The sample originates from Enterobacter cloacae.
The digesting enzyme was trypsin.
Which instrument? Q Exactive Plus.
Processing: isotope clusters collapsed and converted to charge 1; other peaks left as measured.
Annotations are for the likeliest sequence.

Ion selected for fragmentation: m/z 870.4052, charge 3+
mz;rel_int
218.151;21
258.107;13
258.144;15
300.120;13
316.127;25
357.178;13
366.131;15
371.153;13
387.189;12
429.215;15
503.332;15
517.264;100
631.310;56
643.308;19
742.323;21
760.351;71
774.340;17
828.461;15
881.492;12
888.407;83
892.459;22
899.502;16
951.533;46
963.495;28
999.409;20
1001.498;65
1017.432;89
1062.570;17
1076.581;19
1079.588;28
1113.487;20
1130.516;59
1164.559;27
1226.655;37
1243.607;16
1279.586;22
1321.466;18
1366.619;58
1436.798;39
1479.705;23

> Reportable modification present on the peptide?
No.

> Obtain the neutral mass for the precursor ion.
2608.194 Da = 3 × (m/z − 1.00728).

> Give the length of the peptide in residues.
Residues: 23.

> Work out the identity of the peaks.
y(2) +AK 218.151
y(5) +PSD 517.264
y(6) +N 631.310
y(7) +E 760.351
y(8) +Q 888.407
y(9) +L 1001.498
y(10) +Y 1164.559
y(11) +D 1279.586
y(12) +S 1366.619
y(13) +L 1479.705
b(3) +SAV 258.144
b(4) +E 387.189
b(6) +QQ 643.308
b(9) +MNE 1017.432
b(10) +L 1130.516
b(11) +L 1243.607
b(10)-NH3 1113.487
int PSD 300.120
int VEQ 357.178
int SDY 366.131

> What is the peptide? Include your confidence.
SAVEQQMNELLSDYLQENPSDAK [0.99]

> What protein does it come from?
DNA gyrase subunit B (gyrB, A0A4Q2E7T0), residues 347 to 369.